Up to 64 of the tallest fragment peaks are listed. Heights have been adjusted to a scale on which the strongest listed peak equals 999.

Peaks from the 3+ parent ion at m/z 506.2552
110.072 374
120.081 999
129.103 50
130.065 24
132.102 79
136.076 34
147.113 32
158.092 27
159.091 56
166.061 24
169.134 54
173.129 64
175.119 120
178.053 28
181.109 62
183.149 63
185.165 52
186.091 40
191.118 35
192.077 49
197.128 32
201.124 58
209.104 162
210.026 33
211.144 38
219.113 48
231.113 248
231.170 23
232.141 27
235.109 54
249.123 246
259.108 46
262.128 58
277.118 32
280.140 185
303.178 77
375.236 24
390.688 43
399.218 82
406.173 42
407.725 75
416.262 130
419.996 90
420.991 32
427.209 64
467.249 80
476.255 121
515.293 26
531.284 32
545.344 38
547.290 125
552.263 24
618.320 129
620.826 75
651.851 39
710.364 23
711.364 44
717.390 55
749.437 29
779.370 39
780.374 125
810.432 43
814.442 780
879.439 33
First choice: EFFAAHPVSDLAGR 0.99
Mods: none; Explained intensity: 70%; Bonds covered: 11 of 13; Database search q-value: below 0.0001; Source protein: Formate dehydrogenase (C-terminal) (FRAAL2445, Q0RN02); Protein positions: 99-112; Protein's organism: Frankia alni; Observed mass: 1515.744 Da
Ion assignments: immonium H 110.072, immonium F 120.081, y_1-NH3 158.092, int. PV-CO 169.134, y_1 175.119, int. AH-CO 181.109, int. FA-CO 191.118, int. PV 197.128, int. AH 209.104, int. FA 219.113, y_2 232.141, a_2 249.123, b_2-H2O 259.108, b_2 277.118, int. AAH 280.140, y_3 303.178, b_3-H2O 406.173, y_8^2+ 407.725, y_4 416.262, int. FAAH 427.209, y_9-H2O^2+ 467.249, y_9^2+ 476.255, y_5 531.284, y_11^2+ 547.290, y_6 618.320, y_12^2+ 620.826, y_7 717.390, y_8 814.442

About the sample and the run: The sample was obtained from Frankia alni ACN14a. Sample details: strain: ACN14a. The peptides result from digestion with trypsin. Instrument | Q Exactive.